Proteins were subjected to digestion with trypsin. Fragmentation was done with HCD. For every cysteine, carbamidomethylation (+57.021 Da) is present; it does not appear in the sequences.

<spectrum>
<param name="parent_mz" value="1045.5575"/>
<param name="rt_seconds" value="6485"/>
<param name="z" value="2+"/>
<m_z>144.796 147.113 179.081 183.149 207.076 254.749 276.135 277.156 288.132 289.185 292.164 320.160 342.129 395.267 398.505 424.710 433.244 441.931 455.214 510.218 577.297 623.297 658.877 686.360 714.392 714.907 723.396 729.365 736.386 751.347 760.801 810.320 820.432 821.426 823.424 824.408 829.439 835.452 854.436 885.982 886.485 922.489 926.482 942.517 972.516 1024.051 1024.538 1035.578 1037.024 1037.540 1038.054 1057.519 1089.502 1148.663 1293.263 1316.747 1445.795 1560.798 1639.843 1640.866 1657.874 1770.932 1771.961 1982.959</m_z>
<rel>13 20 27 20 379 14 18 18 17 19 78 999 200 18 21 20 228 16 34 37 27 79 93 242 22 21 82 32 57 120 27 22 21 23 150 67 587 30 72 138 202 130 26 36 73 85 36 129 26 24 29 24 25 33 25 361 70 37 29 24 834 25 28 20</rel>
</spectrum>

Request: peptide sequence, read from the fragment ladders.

Precursor (2+) at m/z 1045.5575: neutral mass 2089.100 Da.

Reading the y ions from the C-terminus, with water plus a proton (19.018) as the start:
y1 147.113: +128.095 = K
y3 289.185: +142.072 = tentatively A + A
y? 686.360: +397.175 = a stretch of undetermined residues
y? 823.424: +137.064 = H
y? 922.489: +99.065 = V
y? 1035.578: +113.089 = L/I
y? 1148.663: +113.085 = L/I
y? 1316.747: +168.084 = a mass that would fit A + P
y? 1445.795: +129.048 = E
y? 1657.874: +212.079 = a mass that would fit D + P
Intact peptide (MH+) less the final y ion: 432.23 = a stretch of undetermined residues

b series, reading in from the N-terminus, initial value a proton (1.007):
b1 207.076: +206.069 = Y with the terminal +43.01
b2 320.160: +113.084 = L/I
b3 433.244: +113.084 = L/I

These steps get as far as (carb)-YLL(212.079 Da)E(168.084 Da)LLVH(397.175 Da)(142.072 Da)K, leaving the gaps open. Leu and Ile weigh the same, so both are written L.

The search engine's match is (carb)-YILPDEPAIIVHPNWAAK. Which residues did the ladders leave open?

Gap 212.079 -> PD (212.080)
Gap 168.084 -> PA (168.090)
Gap 397.175 -> PNW (397.175)
Gap 142.072 -> AA (142.074)
Whole peptide: calculated 2089.100 Da, measured 2089.100.

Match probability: 0.99
Explained peaks: 320.16 = b2, 1657.87 = y15, 829.44 = y15^2+, 207.08 = b1, 1316.75 = y12, 686.36 = y6, 433.24 = b3, 886.49 = y16^2+ isotope, 342.13 = internal PDE, 823.42 = y7, 885.98 = y16^2+, 922.49 = y8, 1035.58 = y9, 658.88 = y12^2+, 723.40 = y13^2+, 292.16 = a2, 972.52 = b17^2+, 1445.80 = y13, 1560.80 = y14, 510.22 = internal PDEPA, 942.52 = y17^2+, 455.21 = internal LPDE, 1148.66 = y10, 1639.84 = y15-18, 179.08 = a1, 1037.02 = parent-17^2+, 1770.93 = y16, 1037.54 = b9-18, 1640.87 = y15-17, 714.39 = y13-18^2+, 820.43 = y15-18^2+, 147.11 = y1, 289.19 = y3, 395.27 = internal PAII